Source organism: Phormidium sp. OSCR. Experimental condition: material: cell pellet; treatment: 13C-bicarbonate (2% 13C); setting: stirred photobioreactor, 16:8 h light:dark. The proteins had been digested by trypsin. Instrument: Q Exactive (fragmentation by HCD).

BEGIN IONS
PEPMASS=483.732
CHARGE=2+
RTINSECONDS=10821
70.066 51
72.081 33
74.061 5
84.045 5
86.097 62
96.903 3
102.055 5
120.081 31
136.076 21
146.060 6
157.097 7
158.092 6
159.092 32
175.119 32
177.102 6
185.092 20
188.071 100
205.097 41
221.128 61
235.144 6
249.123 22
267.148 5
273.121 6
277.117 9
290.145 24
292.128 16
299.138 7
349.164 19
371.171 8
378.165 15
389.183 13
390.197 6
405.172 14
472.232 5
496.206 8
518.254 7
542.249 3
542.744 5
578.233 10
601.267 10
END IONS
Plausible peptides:
1) TFELSPSW	98%
Chemical formula: C46H63N9O14 | Calculated mass: 965.4494 Da | Explained intensity: 54% | Cleavages seen: 5 of 7 | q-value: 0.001 | Cleavage: one end was not made by the enzyme
Marked peaks: 70.066 Imm-P; 74.061 a1; 84.045 Imm-E-H2O; 86.097 Imm-L/I; 102.055 Imm-E; 120.081 Imm-F; 157.097 int SP-CO; 159.092 Imm-W; 185.092 int SP; 205.097 y1; 221.128 a2; 249.123 b2; 277.117 int FE; 292.128 y2; 371.171 y3-H2O; 378.165 b3; 389.183 y3